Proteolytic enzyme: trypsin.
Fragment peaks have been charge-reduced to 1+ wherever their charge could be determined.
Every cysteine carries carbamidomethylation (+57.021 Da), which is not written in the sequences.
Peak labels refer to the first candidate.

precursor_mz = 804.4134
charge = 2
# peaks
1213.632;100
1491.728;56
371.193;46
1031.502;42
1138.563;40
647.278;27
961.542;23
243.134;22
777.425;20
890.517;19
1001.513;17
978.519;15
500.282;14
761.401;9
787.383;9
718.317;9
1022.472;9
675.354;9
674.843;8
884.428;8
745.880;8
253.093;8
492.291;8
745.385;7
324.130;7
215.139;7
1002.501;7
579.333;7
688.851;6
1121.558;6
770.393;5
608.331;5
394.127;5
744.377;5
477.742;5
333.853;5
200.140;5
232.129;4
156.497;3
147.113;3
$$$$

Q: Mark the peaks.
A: 232.129 [y2] | 647.278 [y5] | 718.317 [y6] | 1001.513 [y9] | 1138.563 [y10] | 243.134 [b2] | 371.193 [b3] | 777.425 [b7] | 890.517 [b8] | 961.542 [b9] | 1213.632 [b11] | 688.851 [b12++] | 745.880 [b13++] | 674.843 [y12-NH3++] | 215.139 [a2] | 253.093 [internal HD] | 324.130 [internal AHD]

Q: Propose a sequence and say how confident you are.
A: LEQVHGLIAHDYNV, probability 99%

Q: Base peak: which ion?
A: m/z 1213.632 is labelled b11, which refers to the first 11 residues (LEQVHGLIAHD), charge 1+.

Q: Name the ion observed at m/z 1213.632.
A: m/z 1213.632, ion b11, the first 11 residues (LEQVHGLIAHD), charge 1+.

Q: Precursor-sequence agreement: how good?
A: Calculated m/z: 804.4125; error: +1.2 ppm.

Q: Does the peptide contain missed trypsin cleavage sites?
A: No site was missed.